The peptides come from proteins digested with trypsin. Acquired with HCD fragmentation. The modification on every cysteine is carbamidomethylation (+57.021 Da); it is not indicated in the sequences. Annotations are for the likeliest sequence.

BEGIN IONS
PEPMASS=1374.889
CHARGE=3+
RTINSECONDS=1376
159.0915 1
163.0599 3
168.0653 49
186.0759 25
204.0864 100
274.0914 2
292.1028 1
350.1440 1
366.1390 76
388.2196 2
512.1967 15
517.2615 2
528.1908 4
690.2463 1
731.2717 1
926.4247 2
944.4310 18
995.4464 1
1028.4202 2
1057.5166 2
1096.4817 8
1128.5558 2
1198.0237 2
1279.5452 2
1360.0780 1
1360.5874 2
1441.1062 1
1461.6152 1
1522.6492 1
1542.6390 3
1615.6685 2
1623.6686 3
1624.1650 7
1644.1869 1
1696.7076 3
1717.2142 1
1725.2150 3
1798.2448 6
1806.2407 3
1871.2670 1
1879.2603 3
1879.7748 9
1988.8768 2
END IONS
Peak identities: 388.2196 = y4, 517.2615 = y5 +E, 944.4310 = y9, 1057.5166 = y10 +L, 1128.5558 = y11 +A, 926.4247 = y9-H2O, 1028.4202 = b9-NH3, 168.0653 = HexNAc-2H2O, 186.0759 = HexNAc-H2O, 204.0864 = HexNAc, 366.1390 = HexHexNAc, 512.1967 = HexHexNAcFuc, 528.1908 = Hex2HexNAc, 1096.4817 = Y1(2+), 1198.0237 = Y2(2+), 1360.0780 = Y4(2+), 1441.1062 = Y5(2+), 1988.8768 = Y0, 159.0915 = immonium W, 1360.5874 = Y4(2+) 13C
Peptide call: WNNTGCQALPSQDEGPSK plus an N-glycan near 2134 Da; its composition is open (0.90)
Precursor neutral mass: 4121.645 Da